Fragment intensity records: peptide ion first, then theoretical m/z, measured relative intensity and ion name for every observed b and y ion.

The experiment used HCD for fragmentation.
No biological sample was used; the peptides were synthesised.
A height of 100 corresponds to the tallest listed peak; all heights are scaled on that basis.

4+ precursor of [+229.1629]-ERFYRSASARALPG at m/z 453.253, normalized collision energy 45
173.092;100 y(2)
258.161;15 b(2) 2+
286.176;1 y(3)
327.854;7 b(5) 3+
331.695;2 b(3) 2+
356.864;2 b(6) 3+
359.213;12 b(1)
409.554;6 b(8) 3+
413.226;4 b(4) 2+
415.230;2 y(9) 2+
433.233;7 b(9) 3+
485.267;8 b(10) 3+
491.277;3 b(5) 2+
515.314;2 b(2)
570.312;3 b(7) 2+
574.812;3 y(11) 2+
613.828;7 b(8) 2+
648.346;3 y(12) 2+
649.346;26 b(9) 2+
671.383;5 y(7)
742.421;3 y(8)
825.446;2 b(4)
829.453;4 y(9)

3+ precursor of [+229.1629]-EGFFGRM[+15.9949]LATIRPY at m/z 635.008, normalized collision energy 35
182.081;4 y(1)
279.134;100 y(2)
325.187;1 y(5) 2+
359.213;16 b(1)
416.234;12 b(2)
435.235;9 y(3)
462.250;53 b(6) 2+
490.765;4 y(8) 2+
535.768;4 b(7) 2+
548.319;23 y(4)
563.303;48 b(3)
592.310;4 b(8) 2+
627.829;7 b(9) 2+
649.367;30 y(5)
678.353;11 b(10) 2+
710.371;20 b(4)
720.404;45 y(6)
734.895;4 b(11) 2+
767.393;11 b(5)
833.488;20 y(7)
980.523;2 y(8)

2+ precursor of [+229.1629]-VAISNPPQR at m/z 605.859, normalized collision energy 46
175.119;80 y(1)
303.178;5 y(2)
329.239;73 b(1)
400.230;9 y(3)
400.276;100 b(2)
497.283;85 y(4)
513.360;53 b(3)
600.392;51 b(4)
611.326;10 y(5)
698.358;16 y(6)
714.435;53 b(5)
811.442;10 y(7)
882.479;25 y(8)

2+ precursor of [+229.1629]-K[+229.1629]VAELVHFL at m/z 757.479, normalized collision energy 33
279.170;6 y(2)
416.229;31 y(3)
443.792;11 b(4) 2+
500.334;36 b(5) 2+
515.298;3 y(4)
549.868;76 b(6) 2+
587.428;4 b(1)
618.397;100 b(7) 2+
628.382;1 y(5)
686.497;2 b(2)
691.932;25 b(8) 2+
886.576;10 b(4)
999.660;17 b(5)
1098.729;36 b(6)
1235.788;1 b(7)

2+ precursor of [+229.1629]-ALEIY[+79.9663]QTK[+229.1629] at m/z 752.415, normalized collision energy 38
301.207;92 b(1)
376.276;48 y(1)
414.291;57 b(2)
477.323;38 y(2)
543.334;100 b(3)
605.382;25 y(3)
656.418;39 b(4)
848.412;26 y(4)
899.448;18 b(5)
961.496;18 y(5)
1027.506;12 b(6)
1090.538;3 y(6)
1128.554;4 b(7)
1203.622;12 y(7)

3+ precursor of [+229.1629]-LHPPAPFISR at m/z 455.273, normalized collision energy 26
175.119;2 y(1)
240.660;6 b(2) 2+
289.187;11 b(3) 2+
310.182;15 y(5) 2+
337.713;2 b(4) 2+
343.254;15 b(1)
373.232;22 b(5) 2+
375.235;3 y(3)
394.227;9 y(7) 2+
442.753;100 y(8) 2+
480.313;82 b(2)
495.292;3 b(7) 2+
511.283;1 y(9) 2+
522.303;4 y(4)
551.834;1 b(8) 2+
619.356;34 y(5)
690.393;9 y(6)
745.456;4 b(5)
787.446;26 y(7)
884.499;3 y(8)

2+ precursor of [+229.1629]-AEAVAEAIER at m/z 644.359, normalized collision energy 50
175.119;100 y(1)
301.207;33 b(1)
304.162;12 y(2)
417.246;6 y(3)
430.250;74 b(2)
488.283;23 y(4)
501.287;91 b(3)
600.355;69 b(4)
617.325;4 y(5)
671.393;47 b(5)
688.362;4 y(6)
787.431;2 y(7)
800.435;29 b(6)
858.468;6 y(8)
871.472;3 b(7)

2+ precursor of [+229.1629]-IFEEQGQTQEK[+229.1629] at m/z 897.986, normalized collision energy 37
343.254;100 b(1)
376.276;80 y(1)
490.323;47 b(2)
505.318;37 y(2)
619.365;61 b(3)
633.377;32 y(3)
734.425;43 y(4)
748.408;50 b(4)
862.483;10 y(5)
876.466;39 b(5)
919.505;45 y(6)
933.488;20 b(6)
1047.563;19 y(7)
1061.547;25 b(7)
1162.594;12 b(8)
1176.606;17 y(8)
1290.653;7 b(9)
1305.648;13 y(9)
1419.695;9 b(10)
1452.717;25 y(10)

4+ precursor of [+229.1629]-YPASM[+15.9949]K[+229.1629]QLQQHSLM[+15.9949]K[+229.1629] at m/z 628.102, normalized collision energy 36
262.159;9 y(2) 2+
318.701;4 y(3) 2+
362.217;6 y(4) 2+
376.276;70 y(1)
393.234;100 b(1)
430.747;42 y(5) 2+
494.776;2 y(6) 2+
523.311;62 y(2)
561.323;34 b(3)
576.828;36 b(6) 2+
615.347;8 y(8) 2+
625.338;38 b(12) 3+
636.395;62 y(3)
640.857;62 b(7) 2+
648.355;21 b(4)
650.362;4 y(12) 3+
663.033;8 b(13) 3+
674.041;2 y(13) 3+
697.399;53 b(8) 2+
706.392;21 y(14) 3+
723.427;89 y(4)
761.429;70 b(9) 2+
825.458;83 b(10) 2+
860.486;23 y(5)
893.987;4 b(11) 2+
988.545;8 y(6)

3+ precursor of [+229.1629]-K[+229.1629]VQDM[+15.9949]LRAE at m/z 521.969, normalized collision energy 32
148.060;9 y(1)
219.098;10 y(2)
294.218;14 b(1) 2+
343.752;11 b(2) 2+
375.199;3 y(3)
407.781;14 b(3) 2+
465.295;100 b(4) 2+
488.283;8 y(4)
538.812;21 b(5) 2+
587.428;2 b(1)
595.354;8 b(6) 2+
635.318;18 y(5)
673.405;61 b(7) 2+
750.345;4 y(6)
878.404;4 y(7)
977.472;2 y(8)